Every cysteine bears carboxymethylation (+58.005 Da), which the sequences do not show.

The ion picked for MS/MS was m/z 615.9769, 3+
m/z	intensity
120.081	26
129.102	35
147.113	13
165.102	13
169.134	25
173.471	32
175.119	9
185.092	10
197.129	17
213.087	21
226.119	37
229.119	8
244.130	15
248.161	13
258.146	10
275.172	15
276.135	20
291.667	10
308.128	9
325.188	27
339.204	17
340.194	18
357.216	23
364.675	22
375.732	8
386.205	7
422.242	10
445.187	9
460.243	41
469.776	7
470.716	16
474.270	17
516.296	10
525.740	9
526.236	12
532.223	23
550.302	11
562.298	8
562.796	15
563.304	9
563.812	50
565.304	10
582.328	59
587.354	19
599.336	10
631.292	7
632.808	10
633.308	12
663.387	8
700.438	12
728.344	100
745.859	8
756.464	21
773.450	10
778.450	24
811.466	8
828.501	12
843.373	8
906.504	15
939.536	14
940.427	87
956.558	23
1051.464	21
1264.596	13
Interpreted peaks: 147.113 [y1], 308.128 [y2], 445.187 [y3], 532.223 [y4], 631.292 [y5], 728.344 [y6], 364.675 [y6++], 843.373 [y7], 940.427 [y8], 470.716 [y8++], 1264.596 [y11], 632.808 [y11++], 244.130 [b2], 357.216 [b3], 582.328 [b5], 291.667 [b5++], 340.194 [b6++], 778.450 [b7], 906.504 [b8], 129.102 [y1-H2O], 1051.464 [y9-NH3], 525.740 [y9-H2O++], 526.236 [y9-NH3++], 226.119 [b2-H2O], 339.204 [b3-H2O], 565.304 [b5-NH3], 169.134 [internal PV-CO], 185.092 [internal PD-CO], 197.129 [internal PV], 213.087 [internal PD], 325.188 [internal QPV], 422.242 [internal PQPV], 550.302 [internal PQPVQ], 633.308 [y11++ isotope]
Rank 1: DKLPQPVQPDPVSHCK
Estimated probability: 0.99
Theoretical neutral mass: 1844.9091 Da; Matched intensity: 62%; Organism: Homo sapiens; Residues the ladder does not order: D1-K2, P4-Q5

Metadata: Species sampled: Homo sapiens. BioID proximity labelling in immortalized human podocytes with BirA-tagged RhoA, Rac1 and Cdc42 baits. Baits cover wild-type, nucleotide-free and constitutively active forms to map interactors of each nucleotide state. Recorded for this sample: material: immortalized podocytes, streptavidin pulldown; treatment: BioID bait Rac1; genotype: nucleotide-free mutant. Proteolysis was carried out with trypsin. The instrument in this experiment was Orbitrap Fusion.